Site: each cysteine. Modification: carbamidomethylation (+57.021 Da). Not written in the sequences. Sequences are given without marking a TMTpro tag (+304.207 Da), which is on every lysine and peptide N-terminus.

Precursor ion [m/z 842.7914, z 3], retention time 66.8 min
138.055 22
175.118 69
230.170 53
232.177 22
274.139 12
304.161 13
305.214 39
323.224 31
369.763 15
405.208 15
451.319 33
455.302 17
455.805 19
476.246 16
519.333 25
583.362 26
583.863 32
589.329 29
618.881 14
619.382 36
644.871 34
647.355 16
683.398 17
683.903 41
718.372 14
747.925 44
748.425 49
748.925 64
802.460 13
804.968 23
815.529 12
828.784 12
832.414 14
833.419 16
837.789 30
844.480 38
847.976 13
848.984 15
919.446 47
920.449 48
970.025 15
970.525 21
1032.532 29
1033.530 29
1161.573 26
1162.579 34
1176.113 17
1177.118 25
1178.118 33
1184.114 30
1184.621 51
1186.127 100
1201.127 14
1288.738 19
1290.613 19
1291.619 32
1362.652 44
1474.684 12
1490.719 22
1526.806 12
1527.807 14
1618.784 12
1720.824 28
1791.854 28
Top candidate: KATQQAEQ[Deamidated]LSNELATER
P(correct): 0.99
Mods: deamidation on Q8
Error: -2.3 ppm
Bonds covered: 14 of 16
Protein: Myosin-11 (MYH11, P35749)
Taxon: Homo sapiens
Residues whose order the peaks leave open: K1-T3
Annotation:
- y1+, 175.118
- y2+, 304.161
- whole tag, 305.214
- y3+, 405.208
- b3++, 455.302
- b3++ 13C, 455.805
- y4+, 476.246
- b4++, 519.333
- b5++, 583.362
- b5++ 13C, 583.863
- y5+, 589.329
- b6++, 618.881
- b7++, 683.398
- y6+, 718.372
- b8++, 747.925
- b8++ 13C, 748.425
- b8++ 13C2, 748.925
- y7+, 832.414
- b10++, 847.976
- y8+, 919.446
- y8+ 13C, 920.449
- y9+, 1032.532
- y9+ 13C, 1033.530
- y10+, 1161.573
- y10+ 13C, 1162.579
- y11+, 1290.613

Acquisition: The specimen is from Homo sapiens. Proteolysis was carried out with trypsin. The fragmentation method was HCD, and the measurements were made on Orbitrap Exploris 480.